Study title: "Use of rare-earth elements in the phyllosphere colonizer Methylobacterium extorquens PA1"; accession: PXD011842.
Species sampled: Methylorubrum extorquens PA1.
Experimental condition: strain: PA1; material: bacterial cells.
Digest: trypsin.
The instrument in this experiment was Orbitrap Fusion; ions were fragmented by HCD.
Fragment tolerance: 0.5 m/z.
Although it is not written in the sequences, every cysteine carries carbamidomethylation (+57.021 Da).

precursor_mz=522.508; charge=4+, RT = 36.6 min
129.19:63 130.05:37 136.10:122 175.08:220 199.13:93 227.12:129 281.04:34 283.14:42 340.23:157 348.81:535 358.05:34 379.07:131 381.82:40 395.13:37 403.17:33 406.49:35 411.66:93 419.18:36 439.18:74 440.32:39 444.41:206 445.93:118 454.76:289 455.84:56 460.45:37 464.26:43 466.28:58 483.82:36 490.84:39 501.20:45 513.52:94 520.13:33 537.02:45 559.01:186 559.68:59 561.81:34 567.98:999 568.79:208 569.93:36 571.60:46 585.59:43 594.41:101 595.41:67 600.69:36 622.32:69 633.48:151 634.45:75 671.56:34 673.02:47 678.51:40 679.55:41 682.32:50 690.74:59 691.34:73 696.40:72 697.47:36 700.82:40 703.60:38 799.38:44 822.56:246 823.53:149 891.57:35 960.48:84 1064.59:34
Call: SLHGAGALDMPEPDHRLDR, probability 99%
Calculated mass: 2086.0014 Da | Backbone bonds with an ion: 10 of 18 | Protein: DUF485 domain-containing protein (KEC54_14485, A0A2N9ARI5) | Neutral mass: 2086.003 Da | Stretches of unproven order: S1-G4, G6-A7, P11-E12, P13-D14, H15-R16, L17-D18
Interpreted peaks: 175.08 [y1]; 403.17 [y3]; 348.81 [y5++]; 454.76 [y7++]; 567.98 [y9++]; 379.07 [y9+++]; 633.48 [y10++]; 690.74 [y11++]; 395.13 [b4]; 466.28 [b5]; 594.41 [b7]; 822.56 [b9]; 411.66 [b9++]; 823.53 [b9 isotope]